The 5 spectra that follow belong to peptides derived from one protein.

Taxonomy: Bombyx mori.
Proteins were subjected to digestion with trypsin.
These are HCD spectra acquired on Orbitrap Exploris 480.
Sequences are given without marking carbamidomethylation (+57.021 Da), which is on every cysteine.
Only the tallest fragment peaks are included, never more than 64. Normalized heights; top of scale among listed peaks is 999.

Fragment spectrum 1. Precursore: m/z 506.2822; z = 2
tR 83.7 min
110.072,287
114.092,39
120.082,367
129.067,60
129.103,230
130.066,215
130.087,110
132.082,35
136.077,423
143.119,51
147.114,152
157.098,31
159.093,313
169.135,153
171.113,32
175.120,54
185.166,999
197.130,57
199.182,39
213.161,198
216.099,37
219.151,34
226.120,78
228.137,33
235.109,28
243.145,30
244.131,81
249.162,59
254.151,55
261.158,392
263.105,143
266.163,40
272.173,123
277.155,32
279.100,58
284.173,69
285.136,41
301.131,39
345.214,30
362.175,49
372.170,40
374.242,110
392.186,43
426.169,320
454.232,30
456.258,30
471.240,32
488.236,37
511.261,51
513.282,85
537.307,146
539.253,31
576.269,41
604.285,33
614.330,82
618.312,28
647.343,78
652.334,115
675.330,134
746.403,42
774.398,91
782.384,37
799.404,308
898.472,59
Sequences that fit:
- LVFDYINK [0.99]
Interpreted peaks:
| m/z | ion |
|---|---|
| 120.082 | imm. F |
| 129.103 | y1-H2O |
| 130.087 | y1-NH3 |
| 136.077 | imm. Y |
| 147.114 | y1 |
| 185.166 | a2 |
| 213.161 | b2 |
| 228.137 | internal-IN |
| 235.109 | internal-FD-CO |
| 243.145 | y2-H2O |
| 244.131 | y2-NH3 |
| 249.162 | internal-YI-CO |
| 261.158 | y2 |
| 263.105 | internal-FD |
| 277.155 | internal-YI |
| 279.100 | internal-DY |
| 362.175 | internal-VFD |
| 374.242 | y3 |
| 392.186 | internal-DYI |
| 426.169 | internal-FDY |
| 537.307 | y4 |
| 539.253 | internal-FDYI |
| 652.334 | y5 |
| 782.384 | y6-NH3 |
| 799.404 | y6 |
| 898.472 | y7 |

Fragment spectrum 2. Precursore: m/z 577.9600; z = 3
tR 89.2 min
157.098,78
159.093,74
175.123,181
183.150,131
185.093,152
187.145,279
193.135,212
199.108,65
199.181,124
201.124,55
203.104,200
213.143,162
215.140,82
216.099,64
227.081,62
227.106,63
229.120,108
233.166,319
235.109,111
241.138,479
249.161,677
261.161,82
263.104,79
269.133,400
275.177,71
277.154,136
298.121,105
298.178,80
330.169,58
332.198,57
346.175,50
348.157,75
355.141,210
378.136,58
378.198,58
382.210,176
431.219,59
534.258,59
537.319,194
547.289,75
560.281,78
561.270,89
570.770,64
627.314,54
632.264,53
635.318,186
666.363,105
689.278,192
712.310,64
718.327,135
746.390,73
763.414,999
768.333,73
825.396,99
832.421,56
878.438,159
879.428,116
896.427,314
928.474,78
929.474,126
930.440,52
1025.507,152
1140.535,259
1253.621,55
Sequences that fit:
- LYTTIDFDPEAYRK [0.99]
Interpreted peaks:
| m/z | ion |
|---|---|
| 249.161 | a2 |
| 277.154 | b2 |
| 330.169 | internal-TID |
| 378.198 | b3 |
| 382.210 | y6(2+) |
| 537.319 | y4 |
| 570.770 | y9(2+) |
| 627.314 | y10(2+) |
| 666.363 | y5 |
| 746.390 | y6-NH3 |
| 763.414 | y6 |
| 878.438 | y7 |
| 1025.507 | y8 |
| 1140.535 | y9 |
| 1253.621 | y10 |

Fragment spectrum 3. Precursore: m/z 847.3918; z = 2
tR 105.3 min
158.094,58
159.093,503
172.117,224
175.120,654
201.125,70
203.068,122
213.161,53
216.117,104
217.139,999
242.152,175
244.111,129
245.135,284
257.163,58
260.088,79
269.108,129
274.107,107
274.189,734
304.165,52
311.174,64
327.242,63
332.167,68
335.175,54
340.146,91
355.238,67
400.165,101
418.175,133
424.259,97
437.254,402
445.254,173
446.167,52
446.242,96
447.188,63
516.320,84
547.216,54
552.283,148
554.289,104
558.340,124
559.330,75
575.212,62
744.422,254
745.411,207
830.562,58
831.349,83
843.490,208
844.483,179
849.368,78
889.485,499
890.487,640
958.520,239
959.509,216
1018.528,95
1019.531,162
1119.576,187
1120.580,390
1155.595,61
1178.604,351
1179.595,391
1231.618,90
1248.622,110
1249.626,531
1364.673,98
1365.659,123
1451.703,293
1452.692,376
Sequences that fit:
- SDGWETEPFELVER [0.99]
Interpreted peaks:
| m/z | ion |
|---|---|
| 158.094 | y1-NH3 |
| 159.093 | imm. W |
| 175.120 | y1 |
| 203.068 | b2 |
| 260.088 | b3 |
| 304.165 | y2 |
| 418.175 | a4 |
| 446.167 | b4 |
| 516.320 | y4 |
| 547.216 | a5 |
| 575.212 | b5 |
| 889.485 | y7 |
| 1018.528 | y8 |
| 1119.576 | y9 |
| 1248.622 | y10 |

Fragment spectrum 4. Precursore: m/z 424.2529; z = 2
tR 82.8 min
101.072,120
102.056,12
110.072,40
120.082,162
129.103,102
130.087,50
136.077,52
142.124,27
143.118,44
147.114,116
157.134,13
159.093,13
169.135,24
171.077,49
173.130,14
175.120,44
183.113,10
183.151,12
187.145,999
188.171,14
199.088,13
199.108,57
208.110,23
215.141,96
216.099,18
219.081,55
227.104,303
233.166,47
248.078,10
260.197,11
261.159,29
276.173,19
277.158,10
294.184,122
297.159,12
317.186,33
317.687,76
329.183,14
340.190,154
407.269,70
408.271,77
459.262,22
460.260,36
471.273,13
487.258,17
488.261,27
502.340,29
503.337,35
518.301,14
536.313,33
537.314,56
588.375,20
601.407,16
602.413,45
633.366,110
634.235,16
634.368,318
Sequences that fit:
- TLPEIFK [0.98]
Interpreted peaks:
| m/z | ion |
|---|---|
| 102.056 | imm. E |
| 120.082 | imm. F |
| 129.103 | y1-H2O |
| 130.087 | y1-NH3 |
| 147.114 | y1 |
| 187.145 | a2 |
| 199.108 | internal-PE-CO |
| 215.141 | b2 |
| 227.104 | internal-PE |
| 276.173 | y2-H2O |
| 277.158 | y2-NH3 |
| 294.184 | y2 |
| 317.186 | y5(2+) |
| 340.190 | internal-LPE |
| 407.269 | y3 |
| 487.258 | internal-PEIF |
| 518.301 | y4-H2O |
| 536.313 | y4 |
| 633.366 | y5 |

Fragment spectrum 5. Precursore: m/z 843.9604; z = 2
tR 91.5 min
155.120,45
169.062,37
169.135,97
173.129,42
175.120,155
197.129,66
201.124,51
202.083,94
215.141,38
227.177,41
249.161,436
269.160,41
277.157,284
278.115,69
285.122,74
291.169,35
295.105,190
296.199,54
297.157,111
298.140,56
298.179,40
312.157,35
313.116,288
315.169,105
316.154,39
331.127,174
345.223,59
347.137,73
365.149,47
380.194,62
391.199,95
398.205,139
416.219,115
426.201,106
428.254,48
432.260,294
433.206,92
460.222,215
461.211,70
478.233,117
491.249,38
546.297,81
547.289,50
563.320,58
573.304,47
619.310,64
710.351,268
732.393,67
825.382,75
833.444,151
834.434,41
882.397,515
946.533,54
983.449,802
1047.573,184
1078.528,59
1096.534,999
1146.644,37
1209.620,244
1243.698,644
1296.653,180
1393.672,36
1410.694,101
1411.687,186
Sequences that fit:
- EGGSIPVTITLQEASGK [0.90]
Interpreted peaks:
| m/z | ion |
|---|---|
| 169.062 | b2-H2O |
| 202.083 | internal-GGS |
| 291.169 | y3 |
| 298.179 | internal-SIP |
| 313.116 | b4-H2O |
| 315.169 | internal-GGSI |
| 331.127 | b4 |
| 426.201 | b5-H2O |
| 491.249 | y5 |
| 619.310 | y6 |
| 732.393 | y7 |
| 833.444 | y8 |
| 946.533 | y9 |
| 1047.573 | y10 |
| 1146.644 | y11 |
| 1243.698 | y12 |
Likely co-fragmented peptide: LYNSILTGDYDSAVR/2 at m/z 843.93, with y1 175.120, b2 277.157, b3 391.199, y4 432.260, b4 478.233, y5 547.289, y6 710.351, y7 825.382, y8 882.397, y9 983.449, y10 1096.534, y11 1209.620, y12 1296.653, y13 1410.694

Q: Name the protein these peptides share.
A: Peptidase M20 dimerisation domain-containing protein (A0A8R2APB7).

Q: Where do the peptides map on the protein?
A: TLPEIFK (53-59), SDGWETEPFELVER (157-170), LYTTIDFDPEAYRK (327-340), LVFDYINK (408-415), EGGSIPVTITLQEASGK (465-481).

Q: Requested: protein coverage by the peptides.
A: Residue count: 60 covered of 526 total (11%).